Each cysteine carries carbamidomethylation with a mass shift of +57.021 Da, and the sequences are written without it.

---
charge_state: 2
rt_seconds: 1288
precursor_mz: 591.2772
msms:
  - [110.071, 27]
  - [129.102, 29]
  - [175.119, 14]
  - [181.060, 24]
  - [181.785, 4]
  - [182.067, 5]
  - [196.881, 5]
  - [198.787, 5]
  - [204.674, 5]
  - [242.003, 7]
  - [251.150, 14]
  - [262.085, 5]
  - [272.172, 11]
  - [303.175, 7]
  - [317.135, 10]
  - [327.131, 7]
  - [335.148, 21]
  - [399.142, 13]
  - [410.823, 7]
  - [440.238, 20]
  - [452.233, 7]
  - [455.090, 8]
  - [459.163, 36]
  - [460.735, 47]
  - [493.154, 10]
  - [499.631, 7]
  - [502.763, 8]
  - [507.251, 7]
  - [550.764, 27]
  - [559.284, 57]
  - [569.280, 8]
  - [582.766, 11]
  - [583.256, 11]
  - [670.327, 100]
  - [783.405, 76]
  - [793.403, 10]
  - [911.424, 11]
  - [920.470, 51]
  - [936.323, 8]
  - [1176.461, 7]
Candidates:
- NM(ox)HLTEHQR [99%]
Elemental formula: C47H76N18O16S
Explained intensity: 54%
From protein: Endothelial zinc finger protein induced by tumor necrosis factor alpha (ZNF71, Q9NQZ8)
Protein's organism: Homo sapiens
Measured neutral mass: 1180.540 Da
Residues whose order the peaks leave open: N1-M2
Fragment ions: 175.119 -> y1 +R, 303.175 -> y2 +Q, 440.238 -> y3 +H, 569.280 -> y4 +E, 670.327 -> y5 +T, 783.405 -> y6 +L, 920.470 -> y7 +H, 460.735 -> y7²⁺, 262.085 -> b2 +NM(ox), 399.142 -> b3 +H, 452.233 -> y7-NH3²⁺, 582.766 -> precursor-NH3²⁺, 251.150 -> internal HL, 110.071 -> H immonium

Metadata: This one is from Homo sapiens. Ions fragmented via HCD.